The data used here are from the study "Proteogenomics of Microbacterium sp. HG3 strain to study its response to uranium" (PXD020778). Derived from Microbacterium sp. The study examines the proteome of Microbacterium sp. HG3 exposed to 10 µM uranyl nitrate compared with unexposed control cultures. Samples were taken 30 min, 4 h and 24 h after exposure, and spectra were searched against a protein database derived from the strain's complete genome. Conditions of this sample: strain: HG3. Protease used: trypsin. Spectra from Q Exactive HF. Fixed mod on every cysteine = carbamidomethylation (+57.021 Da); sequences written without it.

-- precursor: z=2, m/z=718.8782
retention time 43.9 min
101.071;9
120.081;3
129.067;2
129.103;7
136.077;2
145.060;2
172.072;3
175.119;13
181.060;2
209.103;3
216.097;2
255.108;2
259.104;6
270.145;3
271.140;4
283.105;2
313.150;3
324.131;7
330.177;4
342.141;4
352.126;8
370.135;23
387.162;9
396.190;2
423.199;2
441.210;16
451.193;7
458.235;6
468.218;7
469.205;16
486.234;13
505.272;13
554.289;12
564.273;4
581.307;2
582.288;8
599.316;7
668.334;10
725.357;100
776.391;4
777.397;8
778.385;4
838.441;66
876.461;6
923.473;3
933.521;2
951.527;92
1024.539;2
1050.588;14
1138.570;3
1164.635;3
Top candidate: AGSGNVLIGYGTTAR, 99%
Theoretical neutral mass: 1435.7419 Da
Mass error: -0.1 ppm
Peak assignments: {"101.071": "a2", "129.067": "b2", "136.077": "immonium Y", "145.060": "GS internal", "172.072": "GN internal", "175.119": "y1", "216.097": "b3", "255.108": "b4-18", "259.104": "SGN internal", "271.140": "GNV internal", "330.177": "y3-17", "370.135": "b5-17", "387.162": "b5", "458.235": "a6", "468.218": "b6-18", "469.205": "b6-17", "486.234": "b6", "505.272": "y5", "581.307": "b7-18", "582.288": "b7-17", "599.316": "b7", "668.334": "y6", "725.357": "y7", "838.441": "y8", "933.521": "y9-18", "951.527": "y9", "1050.588": "y10", "1164.635": "y11"}